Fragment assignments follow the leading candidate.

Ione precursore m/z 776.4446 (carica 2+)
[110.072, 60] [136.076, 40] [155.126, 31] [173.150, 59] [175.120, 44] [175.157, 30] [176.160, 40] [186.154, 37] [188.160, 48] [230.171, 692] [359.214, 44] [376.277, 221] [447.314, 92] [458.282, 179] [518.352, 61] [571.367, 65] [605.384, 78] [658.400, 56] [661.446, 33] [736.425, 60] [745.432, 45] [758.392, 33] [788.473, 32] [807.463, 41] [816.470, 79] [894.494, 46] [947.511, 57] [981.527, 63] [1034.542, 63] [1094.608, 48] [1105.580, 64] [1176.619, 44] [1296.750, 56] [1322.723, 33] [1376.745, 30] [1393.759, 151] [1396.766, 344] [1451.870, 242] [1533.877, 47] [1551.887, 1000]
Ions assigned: 230.171 whole tag, 376.277 y_1, 447.314 y_2, 458.282 b_1, 518.352 y_3, 571.367 b_2, 605.384 y_4, 658.400 b_3, 736.425 y_5, 745.432 b_4, 788.473 a_5, 807.463 y_6, 816.470 b_5, 894.494 y_7, 947.511 b_6, 981.527 y_8, 1034.542 b_7, 1094.608 y_9, 1105.580 b_8, 1176.619 b_9, 1551.887 parent
Candidate: [TMT6plex]-K[Succinyl]LSSAMSAAK[TMT6plex]
Probability: 0.90
Alternative assignments: none found
Mods: a TMT 6/10/11-plex tag on the N-terminus, succinylation on K1 and a TMT 6/10/11-plex tag on K10
Molecular formula: C61[13C]8H120N14[15N]2O21S
Error: +0.2 ppm
Share of listed intensity explained: 69%
Cleavages seen: 9 of 9
Protein match: Malate dehydrogenase, cytoplasmic (MDH1, P40925)
Residues: 239-248
Precursor neutral mass: 1550.875 Da
Order not fixed by the main ion series: none

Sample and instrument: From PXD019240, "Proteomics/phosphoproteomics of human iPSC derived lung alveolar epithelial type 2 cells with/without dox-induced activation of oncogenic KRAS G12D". The sample under study is from Homo sapiens. Recorded for this sample: strain: iPSC line with NKX2-1 GFP and SFTPC tdTomato reporters; material: iPSC-derived alveolar epithelial type 2 cells; genotype: doxycycline-inducible KRAS G12D in AAVS1; extract: whole proteome; tmt mix: doxycycline vs vehicle. enzyme=trypsin. Data acquired on Q Exactive HF-X. Processing: isotope clusters collapsed and converted to charge 1; other peaks left as measured.